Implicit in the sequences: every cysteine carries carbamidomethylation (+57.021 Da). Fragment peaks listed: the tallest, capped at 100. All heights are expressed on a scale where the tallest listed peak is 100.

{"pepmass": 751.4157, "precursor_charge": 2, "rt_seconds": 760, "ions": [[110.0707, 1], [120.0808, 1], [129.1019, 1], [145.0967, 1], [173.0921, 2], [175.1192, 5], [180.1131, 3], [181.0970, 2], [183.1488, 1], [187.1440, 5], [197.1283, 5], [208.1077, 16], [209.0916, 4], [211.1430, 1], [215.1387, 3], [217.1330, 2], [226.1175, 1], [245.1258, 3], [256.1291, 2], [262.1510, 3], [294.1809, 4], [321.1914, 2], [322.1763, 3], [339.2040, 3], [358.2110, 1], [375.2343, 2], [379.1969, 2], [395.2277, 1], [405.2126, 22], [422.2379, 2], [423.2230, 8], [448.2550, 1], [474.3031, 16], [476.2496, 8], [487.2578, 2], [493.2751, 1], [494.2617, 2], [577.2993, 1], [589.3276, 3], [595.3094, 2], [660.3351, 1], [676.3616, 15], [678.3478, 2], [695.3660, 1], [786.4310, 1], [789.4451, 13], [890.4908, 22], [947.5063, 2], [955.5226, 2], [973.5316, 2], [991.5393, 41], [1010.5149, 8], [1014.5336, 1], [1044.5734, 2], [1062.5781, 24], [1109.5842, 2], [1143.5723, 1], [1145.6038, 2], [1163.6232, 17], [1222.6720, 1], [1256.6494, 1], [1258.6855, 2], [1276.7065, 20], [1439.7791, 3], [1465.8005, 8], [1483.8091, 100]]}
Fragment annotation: y(1) +R 175.1192, y(2) +S 262.1510, y(3) +L 375.2343, y(4) +V 474.3031, y(5) +D 589.3276, y(6) +S 676.3616, y(7) +L 789.4451, y(7)^2+ 395.2277, y(8) +T 890.4908, y(9) +T 991.5393, y(10) +A 1062.5781, y(11) +T 1163.6232, y(12) +L 1276.7065, b(2) +QP 226.1175, b(3) +L 339.2040, y(2)-NH3 245.1258, y(3)-NH3 358.2110, y(9)-H2O 973.5316, y(10)-H2O 1044.5734, y(11)-H2O 1145.6038, y(12)-H2O 1258.6855, b(2)-H2O 208.1077, b(2)-NH3 209.0916, b(3)-H2O 321.1914, b(3)-NH3 322.1763, b(4)-H2O 422.2379, b(4)-NH3 423.2230, b(5)-H2O 493.2751, b(5)-NH3 494.2617, b(6)-NH3 595.3094, b(7)-H2O 695.3660, b(10)-H2O 1010.5149, b(11)-H2O 1109.5842, b(12)-H2O 1222.6720, int(TA-CO) 145.0967, int(TA) 173.0921, int(PL-CO) 183.1488, int(LT-CO) 187.1440, int(LT-H2O) 197.1283, int(PL) 211.1430, int(LT) 215.1387
Potential peptides:
1. QPLTATTLSDVLSR 99%
Modifications: none | Theoretical neutral mass: 1500.8148 Da | Mass error: +1.4 ppm | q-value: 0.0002 | Neutral mass: 1500.817 Da

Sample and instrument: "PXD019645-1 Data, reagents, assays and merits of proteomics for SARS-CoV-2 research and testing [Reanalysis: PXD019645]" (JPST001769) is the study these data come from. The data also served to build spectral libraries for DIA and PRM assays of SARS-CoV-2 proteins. The protein sample was treated with trypsin for digestion. Instrument of acquisition: Orbitrap Fusion Lumos.